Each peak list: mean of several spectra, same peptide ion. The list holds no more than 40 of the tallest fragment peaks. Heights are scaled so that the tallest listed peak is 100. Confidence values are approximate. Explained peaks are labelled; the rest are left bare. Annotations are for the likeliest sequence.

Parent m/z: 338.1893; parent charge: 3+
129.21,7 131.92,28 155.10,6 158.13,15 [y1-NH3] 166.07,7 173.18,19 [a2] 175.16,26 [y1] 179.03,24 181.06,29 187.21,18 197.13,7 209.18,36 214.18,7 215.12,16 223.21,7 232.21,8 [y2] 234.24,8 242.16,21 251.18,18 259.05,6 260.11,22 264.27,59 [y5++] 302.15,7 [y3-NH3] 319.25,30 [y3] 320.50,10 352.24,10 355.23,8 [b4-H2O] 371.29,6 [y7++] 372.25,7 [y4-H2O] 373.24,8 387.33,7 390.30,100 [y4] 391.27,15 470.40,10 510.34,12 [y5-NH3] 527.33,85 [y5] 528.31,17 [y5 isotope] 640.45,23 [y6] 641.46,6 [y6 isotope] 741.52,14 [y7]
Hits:
  LSATLHASGR	secure
Theoretical neutral mass: 1011.5461 Da | Share of listed intensity explained: 58% | Backbone bonds with an ion: 7 of 9 | Protein: Polyamine oxidase 1 (MPAO1, O64411) | Residues: 154-163 | Protein's organism: Zea mays

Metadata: Derived from Zea mays. For these spectra the fragmentation method was HCD. Expect fragment mass errors of up to 0.5 m/z.